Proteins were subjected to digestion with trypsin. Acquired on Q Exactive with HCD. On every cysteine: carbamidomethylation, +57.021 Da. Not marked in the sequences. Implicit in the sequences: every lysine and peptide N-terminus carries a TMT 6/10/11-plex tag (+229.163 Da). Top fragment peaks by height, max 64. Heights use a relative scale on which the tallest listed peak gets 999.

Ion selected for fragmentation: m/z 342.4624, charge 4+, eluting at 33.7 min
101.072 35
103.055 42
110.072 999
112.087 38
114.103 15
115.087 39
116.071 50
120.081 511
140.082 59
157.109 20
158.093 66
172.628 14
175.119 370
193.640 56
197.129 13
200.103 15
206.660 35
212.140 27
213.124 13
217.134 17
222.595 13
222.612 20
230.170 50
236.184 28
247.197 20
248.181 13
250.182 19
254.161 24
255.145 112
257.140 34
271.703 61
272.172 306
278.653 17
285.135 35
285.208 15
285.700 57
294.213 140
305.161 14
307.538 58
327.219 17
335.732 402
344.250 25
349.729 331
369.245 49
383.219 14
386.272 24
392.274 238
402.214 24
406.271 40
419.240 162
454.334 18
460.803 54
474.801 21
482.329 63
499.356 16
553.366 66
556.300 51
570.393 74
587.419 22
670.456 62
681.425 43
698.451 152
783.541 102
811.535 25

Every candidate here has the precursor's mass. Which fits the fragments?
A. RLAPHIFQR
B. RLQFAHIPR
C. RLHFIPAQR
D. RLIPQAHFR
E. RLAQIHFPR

Answer: E

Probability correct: 99%
Fragment ions:
* 175.119 = y1
* 272.172 = y2
* 419.240 = y3
* 556.300 = y4
* 278.653 = y4^2+
* 386.272 = b1
* 193.640 = b1^2+
* 499.356 = b2
* 250.182 = b2^2+
* 570.393 = b3
* 285.700 = b3^2+
* 698.451 = b4
* 349.729 = b4^2+
* 811.535 = b5
* 406.271 = b5^2+
* 474.801 = b6^2+
* 157.109 = y1-H2O
* 158.093 = y1-NH3
* 254.161 = y2-H2O
* 255.145 = y2-NH3
* 402.214 = y3-NH3
* 482.329 = b2-NH3
* 553.366 = b3-NH3
* 681.425 = b4-NH3
* 670.456 = a4
* 783.541 = a5
* 200.103 = int(AQ)
* 257.140 = int(HF-CO)
* 285.135 = int(HF)
* 101.072 = immonium Q
* 110.072 = immonium H
* 112.087 = immonium R-NH3
* 120.081 = immonium F
* 230.170 = cleaved tag